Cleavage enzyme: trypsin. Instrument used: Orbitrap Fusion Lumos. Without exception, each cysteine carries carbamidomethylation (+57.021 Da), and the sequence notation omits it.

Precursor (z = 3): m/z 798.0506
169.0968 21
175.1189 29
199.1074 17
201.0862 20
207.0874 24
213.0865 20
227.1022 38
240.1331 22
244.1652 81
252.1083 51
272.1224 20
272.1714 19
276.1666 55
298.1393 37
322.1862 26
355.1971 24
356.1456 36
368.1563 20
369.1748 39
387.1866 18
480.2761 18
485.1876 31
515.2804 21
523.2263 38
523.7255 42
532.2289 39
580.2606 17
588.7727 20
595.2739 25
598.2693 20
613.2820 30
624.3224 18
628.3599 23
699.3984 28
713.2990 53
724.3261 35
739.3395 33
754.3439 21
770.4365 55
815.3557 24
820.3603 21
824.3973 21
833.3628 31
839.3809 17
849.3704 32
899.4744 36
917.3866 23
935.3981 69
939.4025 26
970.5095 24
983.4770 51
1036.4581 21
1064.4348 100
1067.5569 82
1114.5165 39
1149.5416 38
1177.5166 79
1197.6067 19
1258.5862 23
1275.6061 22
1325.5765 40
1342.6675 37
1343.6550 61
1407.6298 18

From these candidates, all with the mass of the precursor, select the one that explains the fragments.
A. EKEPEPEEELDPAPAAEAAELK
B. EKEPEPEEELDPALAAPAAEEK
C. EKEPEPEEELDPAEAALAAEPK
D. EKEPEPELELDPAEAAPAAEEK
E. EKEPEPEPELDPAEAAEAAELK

Final answer: C, EKEPEPEEELDPAEAALAAEPK.

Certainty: near certain, 99%
Interpreted peaks: b2-H2O (240.1331) | y2 (244.1652) | internal-AEA (272.1224) | b5-H2O^2 (298.1393) | y3-H2O (355.1971) | internal-EPE (356.1456) | b3-H2O (369.1748) | b3 (387.1866) | internal-EPEE (485.1876) | y5 (515.2804) | b5-H2O (595.2739) | internal-PEEEL (598.2693) | b5 (613.2820) | y6 (628.3599) | y7 (699.3984) | internal-PEEELD (713.2990) | y8 (770.4365) | b7 (839.3809) | y9 (899.4744) | y10 (970.5095) | y11 (1067.5569) | b21-H2O^2 (1114.5165) | b11 (1325.5765)
Probably co-isolated: TEHTQNHSQIVMAEAMTYAVK (3+), giving b3 (368.1563) | y4 (480.2761) | b8 (935.3981) | y9 (983.4770) | b11 (1275.6061)